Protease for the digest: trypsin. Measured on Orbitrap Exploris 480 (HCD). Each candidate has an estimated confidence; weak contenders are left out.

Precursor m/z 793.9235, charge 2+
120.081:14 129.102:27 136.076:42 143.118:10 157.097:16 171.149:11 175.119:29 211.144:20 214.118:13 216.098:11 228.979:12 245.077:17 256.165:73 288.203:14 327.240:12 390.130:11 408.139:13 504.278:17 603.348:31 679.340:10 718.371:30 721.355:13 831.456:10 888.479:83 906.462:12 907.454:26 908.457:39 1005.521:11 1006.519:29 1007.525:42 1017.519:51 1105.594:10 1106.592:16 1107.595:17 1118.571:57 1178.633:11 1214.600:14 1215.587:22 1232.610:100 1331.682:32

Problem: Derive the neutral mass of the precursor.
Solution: The m/z less the proton mass (1.00728), all multiplied by 2, is 1585.832 Da.

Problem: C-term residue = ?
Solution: R, that is, arginine.

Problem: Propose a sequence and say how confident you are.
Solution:
* VGVVNTEGLDVSEIR 0.99

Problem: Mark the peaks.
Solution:
- a2, 129.102
- b2, 157.097
- y1, 175.119
- int(VN), 214.118
- int(NT), 216.098
- b3, 256.165
- y2, 288.203
- y4, 504.278
- y5, 603.348
- y6, 718.371
- y7, 831.456
- y8, 888.479
- y9, 1017.519
- y10, 1118.571
- y11-H2O, 1214.600
- y11-NH3, 1215.587
- y11, 1232.610
- y12, 1331.682

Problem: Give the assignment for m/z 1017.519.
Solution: m/z 1017.519 is assigned as y9, that is, the last 9 residues (EGLDVSEIR), charge 1+.

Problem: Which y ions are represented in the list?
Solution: y1, y2, y4, y5, y6, y7, y8, y9, y10, y11 and y12.

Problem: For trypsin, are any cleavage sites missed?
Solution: The peptide contains none.

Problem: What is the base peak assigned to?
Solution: The m/z 1232.610 peak is y11, meaning the last 11 residues (NTEGLDVSEIR), charge 1+.